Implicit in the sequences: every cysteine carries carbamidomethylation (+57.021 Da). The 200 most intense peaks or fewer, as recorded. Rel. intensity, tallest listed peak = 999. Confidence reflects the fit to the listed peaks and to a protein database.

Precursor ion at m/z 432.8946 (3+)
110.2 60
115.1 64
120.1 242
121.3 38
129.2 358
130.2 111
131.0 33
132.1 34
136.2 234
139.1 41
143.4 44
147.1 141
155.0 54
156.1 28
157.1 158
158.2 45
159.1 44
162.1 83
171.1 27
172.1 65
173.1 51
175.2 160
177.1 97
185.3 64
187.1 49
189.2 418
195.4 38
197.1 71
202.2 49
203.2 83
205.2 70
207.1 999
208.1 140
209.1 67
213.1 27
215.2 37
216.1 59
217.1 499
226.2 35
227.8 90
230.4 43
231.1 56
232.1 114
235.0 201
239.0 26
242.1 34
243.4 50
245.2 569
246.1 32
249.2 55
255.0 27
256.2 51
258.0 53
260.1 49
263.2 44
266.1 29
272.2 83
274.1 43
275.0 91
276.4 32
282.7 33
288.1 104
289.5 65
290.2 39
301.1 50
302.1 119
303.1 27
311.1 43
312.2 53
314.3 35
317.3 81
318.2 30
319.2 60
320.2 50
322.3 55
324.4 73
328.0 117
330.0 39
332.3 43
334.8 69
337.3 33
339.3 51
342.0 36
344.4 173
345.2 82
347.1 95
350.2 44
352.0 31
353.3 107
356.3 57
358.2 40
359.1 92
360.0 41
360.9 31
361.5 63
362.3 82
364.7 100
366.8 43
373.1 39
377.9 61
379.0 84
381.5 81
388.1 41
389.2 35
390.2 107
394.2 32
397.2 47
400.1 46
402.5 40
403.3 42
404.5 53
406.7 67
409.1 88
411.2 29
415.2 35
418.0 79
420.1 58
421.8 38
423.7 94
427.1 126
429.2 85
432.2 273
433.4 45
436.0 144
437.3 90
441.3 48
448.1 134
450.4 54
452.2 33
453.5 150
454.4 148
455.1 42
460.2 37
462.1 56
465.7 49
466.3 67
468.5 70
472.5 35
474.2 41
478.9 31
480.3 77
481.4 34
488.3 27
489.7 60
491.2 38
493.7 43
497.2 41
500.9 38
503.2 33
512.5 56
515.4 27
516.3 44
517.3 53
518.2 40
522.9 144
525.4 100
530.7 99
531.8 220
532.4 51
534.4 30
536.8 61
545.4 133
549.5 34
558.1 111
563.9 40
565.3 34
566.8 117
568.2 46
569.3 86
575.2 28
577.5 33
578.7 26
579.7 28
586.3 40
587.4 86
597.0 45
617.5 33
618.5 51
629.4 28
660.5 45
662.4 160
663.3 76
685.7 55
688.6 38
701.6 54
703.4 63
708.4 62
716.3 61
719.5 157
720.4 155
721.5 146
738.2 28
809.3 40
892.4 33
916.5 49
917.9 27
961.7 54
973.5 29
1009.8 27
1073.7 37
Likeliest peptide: SFTDALHAHGLK
Conf.: 99%
Competing matches: none close
Modifications: none | Elemental formula: C58H89N17O17 | Calculated mass: 1295.6622 Da | Precursor error: -0.2 ppm | Share of listed intensity explained: 22% | Neutral mass: 1295.662 Da | Order not fixed by the main ion series: S1-F2, T3-D4, A5-L6, G10-L11
Peak assignments: 120.1 = imm(F) | 129.2 = y1-H2O | 147.1 = y1 | 207.1 = a2 | 217.1 = b2-H2O | 227.8 = y4²⁺ | 235.0 = b2 | 317.3 = y3 | 423.7 = y8²⁺ | 427.1 = precursor-H2O³⁺ | 525.4 = y5 | 531.8 = y10²⁺ | 566.8 = b11-H2O²⁺ | 662.4 = y6 | 663.3 = y6+i

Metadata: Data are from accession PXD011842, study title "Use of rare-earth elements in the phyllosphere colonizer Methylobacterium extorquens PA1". Sample: Methylorubrum extorquens PA1. Sample details: strain: PA1; material: bacterial cells. The proteins were cleaved with trypsin. These are HCD spectra acquired on Orbitrap Fusion. Fragment masses are of low resolution, good to about 0.5 m/z.